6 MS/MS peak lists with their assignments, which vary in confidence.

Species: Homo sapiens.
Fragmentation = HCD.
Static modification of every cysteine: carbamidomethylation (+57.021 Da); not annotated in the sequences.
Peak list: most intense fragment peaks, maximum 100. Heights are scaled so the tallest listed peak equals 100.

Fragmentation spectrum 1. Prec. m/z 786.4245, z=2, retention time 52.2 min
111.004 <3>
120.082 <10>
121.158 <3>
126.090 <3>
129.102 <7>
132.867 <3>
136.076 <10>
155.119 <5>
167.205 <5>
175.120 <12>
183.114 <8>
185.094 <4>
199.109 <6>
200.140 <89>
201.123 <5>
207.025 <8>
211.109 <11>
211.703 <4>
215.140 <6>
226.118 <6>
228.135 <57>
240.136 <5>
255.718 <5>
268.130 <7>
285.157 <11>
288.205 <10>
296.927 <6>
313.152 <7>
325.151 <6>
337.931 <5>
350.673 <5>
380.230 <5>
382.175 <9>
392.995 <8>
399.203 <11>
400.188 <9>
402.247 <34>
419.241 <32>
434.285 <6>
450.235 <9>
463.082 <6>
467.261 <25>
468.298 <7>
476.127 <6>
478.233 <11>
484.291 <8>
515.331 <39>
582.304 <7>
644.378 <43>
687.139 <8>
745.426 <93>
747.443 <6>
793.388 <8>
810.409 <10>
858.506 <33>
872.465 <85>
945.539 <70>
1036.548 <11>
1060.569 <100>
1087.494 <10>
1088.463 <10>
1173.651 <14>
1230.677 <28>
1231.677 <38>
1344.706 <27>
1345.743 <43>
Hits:
1. NLNGLDSLTELNLR (0.99)
Calculated mass: 1570.8315 Da
Precursor mass error: +1.9 ppm
Matched intensity: 63%
Cleavages seen: 12 of 13
Neutral mass: 1570.834 Da
Peak assignments:
175.120 → y1+
183.114 → int. SL-H2O
200.140 → a2+
201.123 → int. SL
211.109 → b2-NH3+
215.140 → int. LT
228.135 → b2+
285.157 → int. LNG
288.205 → y2+
325.151 → b3-NH3+
382.175 → b4-NH3+
399.203 → b4+
402.247 → y3+
515.331 → y4+
644.378 → y5+
745.426 → y6+
810.409 → b8-NH3+
858.506 → y7+
945.539 → y8+
1060.569 → y9+
1173.651 → y10+
1230.677 → y11+
1231.677 → y11+ isotope
1344.706 → y12+

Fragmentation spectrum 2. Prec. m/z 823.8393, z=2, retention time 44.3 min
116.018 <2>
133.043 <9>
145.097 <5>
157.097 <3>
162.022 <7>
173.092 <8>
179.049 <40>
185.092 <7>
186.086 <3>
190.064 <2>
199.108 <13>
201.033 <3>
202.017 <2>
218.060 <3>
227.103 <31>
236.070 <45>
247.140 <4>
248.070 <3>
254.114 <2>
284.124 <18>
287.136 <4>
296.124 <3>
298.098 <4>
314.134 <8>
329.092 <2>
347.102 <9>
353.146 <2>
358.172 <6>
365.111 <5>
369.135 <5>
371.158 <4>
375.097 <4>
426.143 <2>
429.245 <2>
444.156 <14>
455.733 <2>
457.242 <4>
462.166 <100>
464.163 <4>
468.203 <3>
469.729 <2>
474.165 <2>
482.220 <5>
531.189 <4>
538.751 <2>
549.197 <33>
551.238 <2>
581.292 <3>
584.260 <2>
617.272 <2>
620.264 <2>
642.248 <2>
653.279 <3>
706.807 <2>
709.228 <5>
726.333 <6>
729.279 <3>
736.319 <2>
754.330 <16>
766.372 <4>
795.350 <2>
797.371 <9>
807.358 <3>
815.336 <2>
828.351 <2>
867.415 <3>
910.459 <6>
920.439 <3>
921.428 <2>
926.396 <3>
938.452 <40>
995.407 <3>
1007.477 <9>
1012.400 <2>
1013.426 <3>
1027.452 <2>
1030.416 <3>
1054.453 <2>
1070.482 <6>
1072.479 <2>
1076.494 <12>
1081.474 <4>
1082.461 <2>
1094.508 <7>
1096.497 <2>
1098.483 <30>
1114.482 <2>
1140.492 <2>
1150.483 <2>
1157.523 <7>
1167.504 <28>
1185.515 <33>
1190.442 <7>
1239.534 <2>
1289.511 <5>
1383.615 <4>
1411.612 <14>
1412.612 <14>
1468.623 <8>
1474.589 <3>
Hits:
1. ATGQVCHALCSPEGC (0.99)
Calculated mass: 1645.6647 Da
Precursor mass error: -0.4 ppm
Matched intensity: 83%
Cleavages seen: 11 of 14
Neutral mass: 1645.664 Da
Peak assignments:
133.043 → immonium C(cam)
145.097 → a2+
157.097 → int. SP-CO
173.092 → b2+
179.049 → y1+
185.092 → int. SP
186.086 → int. GQ
199.108 → int. PE-CO
218.060 → y2-H2O+
227.103 → int. PE
236.070 → y2+
248.070 → int. CS
284.124 → int. PEG
287.136 → int. TGQ
296.124 → int. SPE-H2O
298.098 → int. CH
314.134 → int. SPE
347.102 → y3-H2O+
358.172 → b4+
365.111 → y3+
369.135 → int. CHA
371.158 → int. SPEG
429.245 → a5+
444.156 → y4-H2O+
457.242 → b5+
462.166 → y4+
468.203 → int. VCHA
469.729 → b9++
474.165 → int. CSPE
482.220 → int. CHAL
531.189 → y5-H2O+
549.197 → y5+
584.260 → b11-H2O++
617.272 → b6+
709.228 → y6+
726.333 → a7+
729.279 → y13-NH3++
736.319 → b7-H2O+
754.330 → b7+
807.358 → b8-H2O+
910.459 → a9+
920.439 → b9-H2O+
921.428 → b9-NH3+
938.452 → b9+
1012.400 → y9-H2O+
1030.416 → y9+
1070.482 → a10+
1098.483 → b10+
1157.523 → a11+
1167.504 → b11-H2O+
1185.515 → b11+
1190.442 → y10+
1289.511 → y11+
1383.615 → a13+
1411.612 → b13+
1412.612 → b13+ isotope
1468.623 → b14+
1474.589 → y13+

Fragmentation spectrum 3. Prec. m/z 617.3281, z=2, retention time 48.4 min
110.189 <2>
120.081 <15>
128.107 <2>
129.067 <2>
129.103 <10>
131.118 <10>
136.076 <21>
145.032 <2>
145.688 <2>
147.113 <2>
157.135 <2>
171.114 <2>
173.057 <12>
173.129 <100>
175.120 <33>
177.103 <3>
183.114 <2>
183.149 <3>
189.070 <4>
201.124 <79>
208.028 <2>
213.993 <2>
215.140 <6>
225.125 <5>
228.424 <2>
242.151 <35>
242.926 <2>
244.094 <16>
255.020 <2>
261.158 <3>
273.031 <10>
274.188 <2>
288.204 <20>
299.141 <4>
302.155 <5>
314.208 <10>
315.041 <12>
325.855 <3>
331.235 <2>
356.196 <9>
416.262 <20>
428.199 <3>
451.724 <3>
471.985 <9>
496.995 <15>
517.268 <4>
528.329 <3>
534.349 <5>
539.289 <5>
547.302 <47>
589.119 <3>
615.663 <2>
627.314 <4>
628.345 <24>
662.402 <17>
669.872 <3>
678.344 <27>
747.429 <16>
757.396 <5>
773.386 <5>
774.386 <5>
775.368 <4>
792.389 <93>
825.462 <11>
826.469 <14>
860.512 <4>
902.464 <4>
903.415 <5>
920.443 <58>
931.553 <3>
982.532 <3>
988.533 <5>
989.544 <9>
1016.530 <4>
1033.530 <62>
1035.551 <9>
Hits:
1. TVLQNMMQLR (0.99)
Calculated mass: 1232.6369 Da
Precursor mass error: +3.8 ppm
Matched intensity: 63%
Cleavages seen: 8 of 9
Neutral mass: 1232.642 Da
Peak assignments:
173.129 → a2+
175.120 → y1+
183.114 → b2-H2O+
201.124 → b2+
242.151 → int. LQ
288.204 → y2+
314.208 → b3+
356.196 → int. LQN
416.262 → y3+
517.268 → y8++
539.289 → b5-NH3+
547.302 → y4+
678.344 → y5+
775.368 → y6-NH3+
792.389 → y6+
903.415 → y7-NH3+
920.443 → y7+
1033.530 → y8+

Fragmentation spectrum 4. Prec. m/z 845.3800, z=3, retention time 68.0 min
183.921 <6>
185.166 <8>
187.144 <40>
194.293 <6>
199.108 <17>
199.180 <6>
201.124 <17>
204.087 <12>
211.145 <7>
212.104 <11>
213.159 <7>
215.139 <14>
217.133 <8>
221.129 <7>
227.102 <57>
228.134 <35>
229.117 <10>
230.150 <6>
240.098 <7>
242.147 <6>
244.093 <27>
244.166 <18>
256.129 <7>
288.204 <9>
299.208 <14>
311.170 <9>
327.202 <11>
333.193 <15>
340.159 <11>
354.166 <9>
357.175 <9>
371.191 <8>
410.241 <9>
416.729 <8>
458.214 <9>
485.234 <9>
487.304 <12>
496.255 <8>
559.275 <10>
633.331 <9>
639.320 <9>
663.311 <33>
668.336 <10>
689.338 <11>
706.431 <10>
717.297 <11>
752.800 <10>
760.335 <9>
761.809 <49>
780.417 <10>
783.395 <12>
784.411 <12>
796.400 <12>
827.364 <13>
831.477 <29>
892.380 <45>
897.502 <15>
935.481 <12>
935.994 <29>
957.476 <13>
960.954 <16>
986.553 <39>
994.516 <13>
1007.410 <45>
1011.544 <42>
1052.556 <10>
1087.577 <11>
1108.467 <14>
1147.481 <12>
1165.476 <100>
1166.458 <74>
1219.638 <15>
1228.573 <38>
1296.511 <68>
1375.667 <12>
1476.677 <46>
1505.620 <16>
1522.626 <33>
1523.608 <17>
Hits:
1. VAGVSLQELNPEMGTDNDSENWK at M+1 (0.75)
2. VAGVSLQELN[Deamidated]PEMGTDNDSENWK (0.15)
A deamidated peptide is hard to tell from a heavier isotope of the unmodified one.
Neutral mass: 2533.118 Da (M+1 peak)
Peak assignments, assuming the first:
228.134 → b3+
299.208 → a4+
327.202 → b4+
333.193 → y2+
357.175 → int. ELN
371.191 → int. LQE
485.234 → int. QELN
663.311 → y5+
752.800 → y13-H2O++
760.335 → y6-H2O+
761.809 → y13++
784.411 → b8+
892.380 → y7+
897.502 → b9+
994.516 → b10-NH3+
1007.410 → y8+
1011.544 → b10+
1108.467 → y9+
1147.481 → y10-H2O+
1165.476 → y10+
1219.638 → b12-H2O+
1296.511 → y11+
1522.626 → y13+

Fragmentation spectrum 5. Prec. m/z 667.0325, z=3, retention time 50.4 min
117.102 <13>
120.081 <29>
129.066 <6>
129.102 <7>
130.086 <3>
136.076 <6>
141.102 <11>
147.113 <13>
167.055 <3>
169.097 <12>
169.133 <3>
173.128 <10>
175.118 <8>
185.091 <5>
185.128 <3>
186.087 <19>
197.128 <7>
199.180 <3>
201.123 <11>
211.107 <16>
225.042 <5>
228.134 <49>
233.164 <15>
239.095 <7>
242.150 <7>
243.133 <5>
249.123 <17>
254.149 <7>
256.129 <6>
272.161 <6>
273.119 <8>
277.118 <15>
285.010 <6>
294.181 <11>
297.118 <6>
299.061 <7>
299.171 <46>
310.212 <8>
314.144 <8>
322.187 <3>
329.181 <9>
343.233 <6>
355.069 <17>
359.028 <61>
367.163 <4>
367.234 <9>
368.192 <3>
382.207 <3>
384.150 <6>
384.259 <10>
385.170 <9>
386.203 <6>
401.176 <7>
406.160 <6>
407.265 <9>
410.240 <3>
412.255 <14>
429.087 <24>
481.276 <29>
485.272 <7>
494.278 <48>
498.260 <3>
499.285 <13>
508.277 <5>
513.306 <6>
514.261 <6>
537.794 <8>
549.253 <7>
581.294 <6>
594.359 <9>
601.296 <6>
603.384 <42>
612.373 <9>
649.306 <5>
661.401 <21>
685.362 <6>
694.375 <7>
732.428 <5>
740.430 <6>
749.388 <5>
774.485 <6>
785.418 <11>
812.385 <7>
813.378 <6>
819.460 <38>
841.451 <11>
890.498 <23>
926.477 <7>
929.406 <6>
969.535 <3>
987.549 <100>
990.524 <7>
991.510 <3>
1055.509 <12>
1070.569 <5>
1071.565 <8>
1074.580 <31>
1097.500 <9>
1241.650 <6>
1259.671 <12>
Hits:
1. VQAISIQGQSPASEPVLFK (0.99)
Calculated mass: 1998.0786 Da
Precursor mass error: -1.5 ppm
Matched intensity: 65%
Cleavages seen: 15 of 18
Neutral mass: 1998.076 Da
Peak assignments:
120.081 → immonium F
129.102 → y1-H2O+
130.086 → y1-NH3+
141.102 → int. PA-CO
147.113 → y1+
169.097 → int. PA
169.133 → int. PV-CO
173.128 → int. IS-CO
185.091 → int. SP
185.128 → int. AI
186.087 → int. QG
197.128 → int. PV
201.123 → int. IS
211.107 → b2-NH3+
228.134 → b2+
242.150 → int. IQ
254.149 → int. AIS-H2O
256.129 → int. SPA
272.161 → int. AIS
273.119 → int. GQS
294.181 → y2+
299.171 → b3+
310.212 → int. PVL
314.144 → int. QGQ
329.181 → int. SIQ
384.259 → a4+
385.170 → int. PASE
386.203 → int. SIQG
401.176 → int. QGQS
407.265 → y3+
412.255 → b4+
481.276 → b5-H2O+
485.272 → y9-H2O++
494.278 → y9++
499.285 → b5+
537.794 → y10++
581.294 → int. PASEPV
594.359 → b6-H2O+
603.384 → y5+
612.373 → b6+
685.362 → y13-H2O++
732.428 → y6+
740.430 → b7+
785.418 → y15-H2O++
819.460 → y7+
890.498 → y8+
969.535 → y9-H2O+
987.549 → y9+
1074.580 → y10+
1241.650 → y12-H2O+
1259.671 → y12+

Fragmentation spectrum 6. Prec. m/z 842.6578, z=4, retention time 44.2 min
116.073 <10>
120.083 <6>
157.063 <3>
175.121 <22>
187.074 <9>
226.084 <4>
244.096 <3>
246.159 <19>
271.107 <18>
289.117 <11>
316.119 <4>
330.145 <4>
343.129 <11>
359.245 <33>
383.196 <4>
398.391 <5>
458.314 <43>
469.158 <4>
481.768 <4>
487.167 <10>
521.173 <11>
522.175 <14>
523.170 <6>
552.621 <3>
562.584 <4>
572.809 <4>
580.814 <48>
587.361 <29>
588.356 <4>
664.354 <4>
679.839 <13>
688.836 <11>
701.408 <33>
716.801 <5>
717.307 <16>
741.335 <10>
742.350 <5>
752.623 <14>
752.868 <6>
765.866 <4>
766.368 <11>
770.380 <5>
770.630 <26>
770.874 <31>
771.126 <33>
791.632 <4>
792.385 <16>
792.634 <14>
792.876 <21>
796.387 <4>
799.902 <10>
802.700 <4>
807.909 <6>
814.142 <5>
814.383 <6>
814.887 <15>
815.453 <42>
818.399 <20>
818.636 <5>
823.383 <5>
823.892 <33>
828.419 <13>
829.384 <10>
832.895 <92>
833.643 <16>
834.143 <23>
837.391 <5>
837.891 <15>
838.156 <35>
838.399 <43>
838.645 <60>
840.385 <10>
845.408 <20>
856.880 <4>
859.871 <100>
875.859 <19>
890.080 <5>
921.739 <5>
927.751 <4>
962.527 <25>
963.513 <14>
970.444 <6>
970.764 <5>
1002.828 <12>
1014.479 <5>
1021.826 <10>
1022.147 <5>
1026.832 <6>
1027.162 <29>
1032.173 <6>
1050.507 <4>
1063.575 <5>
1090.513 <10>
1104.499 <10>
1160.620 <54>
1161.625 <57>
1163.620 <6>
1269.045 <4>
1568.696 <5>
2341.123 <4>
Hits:
1. [Acetyl]-SGRFGLWLDGDLFRGGSSPCPTFNNEVLAR (0.90)
Calculated mass: 3366.6204 Da
Precursor mass error: -5.4 ppm
Matched intensity: 40%
Cleavages seen: 13 of 29
Neutral mass: 3366.602 Da
Peak assignments:
120.083 → immonium F
175.121 → y1+
187.074 → b2+
246.159 → y2+
289.117 → int. GGSS
359.245 → y3+
458.314 → y4+
481.768 → y8++
580.814 → y10++
587.361 → y5+
701.408 → y6+
717.307 → int. PCPTFN
752.868 → y13++
796.387 → y14++
815.453 → y7+
828.419 → b7-H2O+
838.156 → p-H2O++++
838.399 → p-NH3++++
838.645 → p-NH3++++ isotope
962.527 → y8+
1063.575 → y9+
1160.620 → y10+
1161.625 → y10+ isotope